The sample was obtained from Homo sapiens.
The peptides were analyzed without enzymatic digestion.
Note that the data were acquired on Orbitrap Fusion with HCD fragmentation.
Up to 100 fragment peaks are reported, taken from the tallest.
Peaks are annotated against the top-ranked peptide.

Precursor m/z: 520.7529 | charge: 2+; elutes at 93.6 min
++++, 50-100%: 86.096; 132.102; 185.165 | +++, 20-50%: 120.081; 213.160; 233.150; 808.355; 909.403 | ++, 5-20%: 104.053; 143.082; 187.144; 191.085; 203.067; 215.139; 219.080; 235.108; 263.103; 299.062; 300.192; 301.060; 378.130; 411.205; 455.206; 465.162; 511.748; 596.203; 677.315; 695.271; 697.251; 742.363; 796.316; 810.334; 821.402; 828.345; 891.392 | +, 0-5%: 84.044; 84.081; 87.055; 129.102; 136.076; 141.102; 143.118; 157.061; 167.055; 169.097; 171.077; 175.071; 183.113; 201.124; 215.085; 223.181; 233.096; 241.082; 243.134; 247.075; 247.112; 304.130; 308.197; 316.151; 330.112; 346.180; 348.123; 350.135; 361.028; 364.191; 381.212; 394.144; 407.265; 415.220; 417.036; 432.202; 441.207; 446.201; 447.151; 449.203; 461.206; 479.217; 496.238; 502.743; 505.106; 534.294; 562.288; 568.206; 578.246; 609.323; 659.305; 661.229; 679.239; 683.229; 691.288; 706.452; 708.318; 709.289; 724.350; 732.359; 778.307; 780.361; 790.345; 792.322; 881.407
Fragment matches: 132.102 -> y(1)+, 233.150 -> y(2)+, 364.191 -> y(3)+, 479.217 -> y(4)+, 828.345 -> y(7)+, 213.160 -> b(2)+, 300.192 -> b(3)+, 415.220 -> b(4)+, 562.288 -> b(5)+, 677.315 -> b(6)+, 808.355 -> b(7)+, 909.403 -> b(8)+, 215.139 -> y(2)-H2O+, 346.180 -> y(3)-H2O+, 461.206 -> y(4)-H2O+, 810.334 -> y(7)-H2O+, 659.305 -> b(6)-H2O+, 790.345 -> b(7)-H2O+, 891.392 -> b(8)-H2O+, 185.165 -> a(2)+, 534.294 -> a(5)+, 780.361 -> a(7)+, 881.407 -> a(8)+, 511.748 -> parent-H2O++, 175.071 -> int(SD-CO), 183.113 -> int(IS-H2O), 201.124 -> int(IS), 203.067 -> int(SD), 215.085 -> int(MT-H2O), 219.080 -> int(DM-CO), 233.096 -> int(MT), 235.108 -> int(DF-CO), 247.075 -> int(DM), 263.103 -> int(DF), 316.151 -> int(ISD), 330.112 -> int(DMT-H2O), 348.123 -> int(DMT), 350.135 -> int(SDF), 378.130 -> int(DFD), 394.144 -> int(FDM), 465.162 -> int(SDFD), 86.096 -> immonium L/I, 104.053 -> immonium M, 120.081 -> immonium F
ID: VISDFDMTL
Confidence: 99%
Theoretical neutral mass: 1039.4896 Da; Matched intensity: 71%; Backbone bonds with an ion: 7 of 8; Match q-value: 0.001; Source protein: 7-methylguanosine phosphate-specific 5'-nucleotidase (NT5C3B, Q969T7); Location: 38-46; Species: Homo sapiens; Neutral mass: 1039.491 Da; Order taken from the database: V1-I2